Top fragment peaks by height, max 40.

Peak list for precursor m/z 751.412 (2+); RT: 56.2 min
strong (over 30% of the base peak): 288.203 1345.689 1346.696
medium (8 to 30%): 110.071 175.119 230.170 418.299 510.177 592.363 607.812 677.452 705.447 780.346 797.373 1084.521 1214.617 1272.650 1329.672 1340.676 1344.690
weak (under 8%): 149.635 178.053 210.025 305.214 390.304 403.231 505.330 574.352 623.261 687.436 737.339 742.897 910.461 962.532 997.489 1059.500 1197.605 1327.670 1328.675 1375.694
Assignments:
m/z 175.119: y1
m/z 288.203: y2
m/z 403.231: y3
m/z 797.373: y6
m/z 910.461: y7
m/z 997.489: y8
m/z 1084.521: y9
m/z 418.299: b1
m/z 505.330: b2
m/z 592.363: b3
m/z 705.447: b4
m/z 962.532: b6
m/z 1214.617: b8
m/z 607.812: b8 2+
m/z 780.346: y6-NH3
m/z 574.352: b3-H2O
m/z 687.436: b4-H2O
m/z 390.304: a1
m/z 677.452: a4
m/z 742.897: prec-NH3 2+
m/z 510.177: internal PC[Carbamidomethyl]HD
m/z 623.261: internal PC[Carbamidomethyl]HDI
m/z 110.071: imm(H)
m/z 305.214: intact tag
ID: [TMTpro]-LSSIPC[Carbamidomethyl]HDIR
Match probability: 0.99
PTMs: a TMTpro tag on the N-terminus and carbamidomethylation on C6 | Molecular formula: C58[13C]7H109N17[15N]2O19S | Theoretical neutral mass: 1500.8043 Da | Share of listed intensity explained: 55% | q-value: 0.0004 | From protein: Sphingosine-1-phosphate phosphatase 1 (Sgpp1, Q9JI99) | Location: 383-392 | Protein's organism: Mus musculus | Measured neutral mass: 1500.809 Da | Residues whose order the peaks leave open: P5-C6

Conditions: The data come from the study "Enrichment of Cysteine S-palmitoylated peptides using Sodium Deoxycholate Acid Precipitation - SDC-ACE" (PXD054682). Organisms in this study: Acyrthosiphon pisum and Mus musculus. Enzyme: trypsin. Fragment ions were generated by HCD.